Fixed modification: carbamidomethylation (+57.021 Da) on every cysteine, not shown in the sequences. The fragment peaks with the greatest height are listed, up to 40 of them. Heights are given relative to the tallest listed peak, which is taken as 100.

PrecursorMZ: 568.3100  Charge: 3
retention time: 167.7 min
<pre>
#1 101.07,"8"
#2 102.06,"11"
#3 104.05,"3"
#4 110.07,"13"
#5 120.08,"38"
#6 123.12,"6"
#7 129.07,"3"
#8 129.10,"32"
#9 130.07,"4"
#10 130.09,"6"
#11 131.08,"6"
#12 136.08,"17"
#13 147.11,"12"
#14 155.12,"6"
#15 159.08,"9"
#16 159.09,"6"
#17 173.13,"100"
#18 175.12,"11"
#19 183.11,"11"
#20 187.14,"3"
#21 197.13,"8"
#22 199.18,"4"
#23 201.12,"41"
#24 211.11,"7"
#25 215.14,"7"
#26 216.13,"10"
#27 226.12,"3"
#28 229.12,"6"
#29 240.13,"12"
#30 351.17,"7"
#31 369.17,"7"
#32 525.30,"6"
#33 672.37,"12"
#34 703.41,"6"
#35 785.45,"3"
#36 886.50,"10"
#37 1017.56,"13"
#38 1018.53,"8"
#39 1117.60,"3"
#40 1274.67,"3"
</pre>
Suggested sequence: SLEVGTVMTLFYSKK
Probability: 99%
Modified residues: none
Formula: C78H127N17O23S
Theoretical neutral mass: 1701.9011 Da
Protein: 1-phosphatidylinositol 4,5-bisphosphate phosphodiesterase gamma-1 (PLCG1, P19174)
Position in protein: 28-42
Protein's organism: Homo sapiens
Neutral mass: 1701.908 Da
Order taken from the database: S1-L2, E3-V4, G5-V7, Y12-K14
Assignments:
<pre>
#1 101.07,"8" [n/a]
#2 102.06,"11" [immonium E]
#3 104.05,"3" [immonium M]
#4 110.07,"13" [n/a]
#5 120.08,"38" [immonium F]
#6 123.12,"6" [n/a]
#7 129.07,"3" [n/a]
#8 129.10,"32" [y1-18]
#9 130.07,"4" [n/a]
#10 130.09,"6" [y1-17]
#11 131.08,"6" [internal GT-28]
#12 136.08,"17" [immonium Y]
#13 147.11,"12" [y1]
#14 155.12,"6" [n/a]
#15 159.08,"9" [internal GT]
#16 159.09,"6" [n/a]
#17 173.13,"100" [a2]
#18 175.12,"11" [n/a]
#19 183.11,"11" [b2-18]
#20 187.14,"3" [internal TL-28]
#21 197.13,"8" [internal TL-18]
#22 199.18,"4" [n/a]
#23 201.12,"41" [b2]
#24 211.11,"7" [internal EV-18]
#25 215.14,"7" [internal TL]
#26 216.13,"10" [internal SK]
#27 226.12,"3" [n/a]
#28 229.12,"6" [internal EV]
#29 240.13,"12" [n/a]
#30 351.17,"7" [n/a]
#31 369.17,"7" [n/a]
#32 525.30,"6" [y4]
#33 672.37,"12" [y5]
#34 703.41,"6" [n/a]
#35 785.45,"3" [y6]
#36 886.50,"10" [y7]
#37 1017.56,"13" [y8]
#38 1018.53,"8" [n/a]
#39 1117.60,"3" [n/a]
#40 1274.67,"3" [y11]
</pre>

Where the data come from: The sample is from Homo sapiens. The sample: material: peripheral blood mononuclear cells; treatment: inflammatory stimulation; extract: cytoplasmic protein fraction; method: Q Exactive, shotgun LC-MS/MS. Proteins were subjected to digestion with trypsin. The experiment used HCD for fragmentation.